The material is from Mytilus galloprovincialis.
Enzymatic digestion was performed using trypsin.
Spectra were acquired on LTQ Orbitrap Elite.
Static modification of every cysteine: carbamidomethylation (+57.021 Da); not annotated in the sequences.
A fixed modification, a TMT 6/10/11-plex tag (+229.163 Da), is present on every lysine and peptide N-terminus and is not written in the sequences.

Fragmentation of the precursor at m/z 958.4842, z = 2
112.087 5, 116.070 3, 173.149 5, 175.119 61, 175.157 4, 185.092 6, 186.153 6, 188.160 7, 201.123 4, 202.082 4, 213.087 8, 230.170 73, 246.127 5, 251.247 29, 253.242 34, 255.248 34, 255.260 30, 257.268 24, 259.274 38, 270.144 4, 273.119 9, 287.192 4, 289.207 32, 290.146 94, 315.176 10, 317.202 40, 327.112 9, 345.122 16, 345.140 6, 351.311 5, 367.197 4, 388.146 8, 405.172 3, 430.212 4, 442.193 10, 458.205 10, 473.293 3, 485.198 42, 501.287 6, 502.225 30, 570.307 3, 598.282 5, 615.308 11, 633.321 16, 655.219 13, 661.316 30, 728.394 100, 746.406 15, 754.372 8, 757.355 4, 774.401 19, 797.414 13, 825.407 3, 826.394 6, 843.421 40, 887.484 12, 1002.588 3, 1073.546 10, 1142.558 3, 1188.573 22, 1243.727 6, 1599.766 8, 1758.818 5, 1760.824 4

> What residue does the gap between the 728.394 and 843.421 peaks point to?
A gap of 115.027 fits asparagine (N) with deamidation, residue mass 115.027.

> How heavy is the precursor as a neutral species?
Multiplying (m/z − 1.00728) by 2 gives a neutral mass of 1914.954 Da.

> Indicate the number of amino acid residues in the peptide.
Residues: 15.

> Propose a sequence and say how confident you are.
SPSCLLADN(deam)ILPDDR
Conf.: very high, 99%

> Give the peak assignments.
175.119	y1
290.146	y2
405.172	y3
502.225	y4
615.308	y5
728.394	y6
843.421	y7
1142.558	y10
1599.766	y14
317.202	b1
501.287	b3
661.316	b4
774.401	b5
887.484	b6
1073.546	b8
1188.573	b9
273.119	y2-NH3
388.146	y3-NH3
485.198	y4-NH3
598.282	y5-NH3
825.407	y7-H2O
826.394	y7-NH3
289.207	a1
473.293	a3
633.321	a4
746.406	a5
185.092	int(PS)
213.087	int(PD)
327.112	int(PSC-H2O)
345.122	int(PSC)
458.205	int(PSCL)
112.087	immonium R-NH3
230.170	cleaved tag

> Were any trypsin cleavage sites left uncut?
Missed sites: 0.

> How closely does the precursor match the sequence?
The m/z should be 958.4853 in theory, so the error is -1.1 ppm.

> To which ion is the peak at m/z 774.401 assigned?
m/z: 774.401 | Ion: b5 | Description: the first 5 residues (SPSCL), charge 1+